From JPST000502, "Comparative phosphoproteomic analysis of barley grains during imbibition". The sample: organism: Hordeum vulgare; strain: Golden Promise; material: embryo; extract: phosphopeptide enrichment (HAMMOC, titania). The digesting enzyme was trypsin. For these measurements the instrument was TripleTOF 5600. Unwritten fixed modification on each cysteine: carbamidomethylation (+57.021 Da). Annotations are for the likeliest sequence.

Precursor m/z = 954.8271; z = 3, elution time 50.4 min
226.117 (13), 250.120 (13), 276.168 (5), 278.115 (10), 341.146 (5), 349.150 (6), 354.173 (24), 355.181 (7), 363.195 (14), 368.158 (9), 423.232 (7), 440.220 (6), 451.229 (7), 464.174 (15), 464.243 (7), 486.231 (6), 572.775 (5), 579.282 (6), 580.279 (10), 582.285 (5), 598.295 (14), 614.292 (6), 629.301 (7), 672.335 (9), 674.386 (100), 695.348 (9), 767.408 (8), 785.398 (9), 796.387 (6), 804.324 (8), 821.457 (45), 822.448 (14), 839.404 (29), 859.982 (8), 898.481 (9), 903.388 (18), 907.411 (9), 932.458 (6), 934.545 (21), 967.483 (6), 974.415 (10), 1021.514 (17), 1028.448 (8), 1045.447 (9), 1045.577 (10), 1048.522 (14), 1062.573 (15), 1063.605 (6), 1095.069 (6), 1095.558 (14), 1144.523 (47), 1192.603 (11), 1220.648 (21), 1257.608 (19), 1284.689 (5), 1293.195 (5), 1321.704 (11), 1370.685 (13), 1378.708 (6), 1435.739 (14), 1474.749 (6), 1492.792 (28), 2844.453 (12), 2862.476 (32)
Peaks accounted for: 276.168 (y2); 363.195 (y3); 464.243 (y4); 674.386 (y6); 821.457 (y7); 934.545 (y8); 1062.573 (y9); 1220.648 (y11); 1321.704 (y12); 1378.708 (y13); 1435.739 (y14); 1492.792 (y15); 859.982 (y17 2+); 1293.195 (y26 2+); 278.115 (b2); 349.150 (b3); 464.174 (b4); 804.324 (b7); 903.388 (b8); 974.415 (b9); 1045.447 (b10); 1144.523 (b11); 1257.608 (b12); 1370.685 (b13); 1045.577 (y9-NH3); 1474.749 (y15-H2O); 1284.689 (y26-NH3 2+); 1028.448 (b10-NH3); 250.120 (a2); 341.146 (internal PNE); 582.285 (internal PNEVAA)
Possible sequences: {"NYADPNEVAAVILGGGTGTQLFPLTSTR": "firm, 99%"}
Modifications: none; Elemental formula: C126H200N34O42; Theoretical neutral mass: 2861.4559 Da; Bonds covered: 21 of 27